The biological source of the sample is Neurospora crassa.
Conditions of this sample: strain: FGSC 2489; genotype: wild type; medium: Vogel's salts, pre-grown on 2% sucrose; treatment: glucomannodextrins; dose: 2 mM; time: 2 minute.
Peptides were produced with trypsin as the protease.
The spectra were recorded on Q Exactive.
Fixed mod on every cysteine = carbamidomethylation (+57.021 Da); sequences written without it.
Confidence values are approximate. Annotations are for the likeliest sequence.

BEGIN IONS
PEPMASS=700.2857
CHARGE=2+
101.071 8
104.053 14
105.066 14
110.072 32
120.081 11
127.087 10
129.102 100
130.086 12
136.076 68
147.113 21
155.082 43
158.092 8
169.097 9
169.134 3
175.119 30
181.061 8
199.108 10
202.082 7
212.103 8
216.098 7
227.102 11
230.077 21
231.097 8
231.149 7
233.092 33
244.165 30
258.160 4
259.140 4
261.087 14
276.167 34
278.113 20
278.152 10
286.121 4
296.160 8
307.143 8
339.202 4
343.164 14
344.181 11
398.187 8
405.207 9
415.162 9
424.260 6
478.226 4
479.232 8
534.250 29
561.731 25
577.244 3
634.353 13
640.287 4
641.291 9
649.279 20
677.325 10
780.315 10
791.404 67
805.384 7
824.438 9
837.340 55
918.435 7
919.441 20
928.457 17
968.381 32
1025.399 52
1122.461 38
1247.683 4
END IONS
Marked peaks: y1 +R 175.119, y2 +T 276.167, y3 +E 405.207, y4 +E 534.250, y5 +D 649.279, y6 +M 780.315, y7 +G 837.340, y8 +M 968.381, y9 +G 1025.399, y10 +P 1122.461, y10^2 561.731, b2 +YN 278.113, y1-NH3 158.092, y2-NH3 259.140, b2-NH3 261.087, b4-NH3 415.162, int(PG-CO) 127.087, int(PG) 155.082, int(NP) 212.103, int(ET) 231.097, int(PGM) 286.121, immonium M 104.053, immonium Y 136.076
Call: YNPGMGMDEETR (very strong)
Modifications: none; Elemental formula: C56H86N16O22S2; Mass error: +1.7 ppm; Share of listed intensity explained: 48%; Source protein: FMC1 protein family (NCU04082, Q7RWM7); Order not shown by the fragments: Y1-N2